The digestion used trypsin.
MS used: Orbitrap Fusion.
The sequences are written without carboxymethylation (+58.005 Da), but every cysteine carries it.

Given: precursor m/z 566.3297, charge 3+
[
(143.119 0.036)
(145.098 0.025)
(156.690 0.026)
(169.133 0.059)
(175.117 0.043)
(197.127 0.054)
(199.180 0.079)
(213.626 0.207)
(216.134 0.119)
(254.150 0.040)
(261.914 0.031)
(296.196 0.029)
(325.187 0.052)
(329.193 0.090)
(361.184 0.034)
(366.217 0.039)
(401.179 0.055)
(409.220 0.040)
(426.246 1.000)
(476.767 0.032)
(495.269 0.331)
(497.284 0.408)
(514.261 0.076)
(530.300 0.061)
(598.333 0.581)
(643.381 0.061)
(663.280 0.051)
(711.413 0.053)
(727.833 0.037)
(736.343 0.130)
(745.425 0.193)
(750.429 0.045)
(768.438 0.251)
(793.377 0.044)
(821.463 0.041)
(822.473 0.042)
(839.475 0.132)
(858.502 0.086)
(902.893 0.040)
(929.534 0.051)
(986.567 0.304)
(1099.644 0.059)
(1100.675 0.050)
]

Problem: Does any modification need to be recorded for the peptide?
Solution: None to report.

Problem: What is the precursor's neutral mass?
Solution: The calculation (m/z − 1.00728) × 3 returns 1695.967 Da.

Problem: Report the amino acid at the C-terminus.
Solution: R (arginine).

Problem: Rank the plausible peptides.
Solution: SKPVVSFIAGLTAPPGR, probability 99%

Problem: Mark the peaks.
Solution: 426.246 [y4], 598.333 [y6], 497.284 [y5], 986.567 [b10], 768.438 [y8], 213.626 [y4^2+], 745.425 [b7], 839.475 [y9], 216.134 [b2], 329.193 [y3], 858.502 [b8], 643.381 [int. PVVSFI], 530.300 [int. PVVSF], 169.133 [int. PV-CO], 1099.644 [b11], 197.127 [int. PV], 711.413 [y7], 929.534 [b9], 750.429 [y8-H2O], 175.117 [y1], 822.473 [y9-H2O isotope], 821.463 [y9-H2O], 409.220 [y4-NH3], 296.196 [int. PVV]

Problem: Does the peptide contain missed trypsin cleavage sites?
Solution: None were missed.

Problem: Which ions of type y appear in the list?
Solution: y1, y3, y4, y5, y6, y7, y8 and y9.

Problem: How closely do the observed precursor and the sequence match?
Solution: A theoretical m/z of 566.3297 puts the error at 0.0 ppm.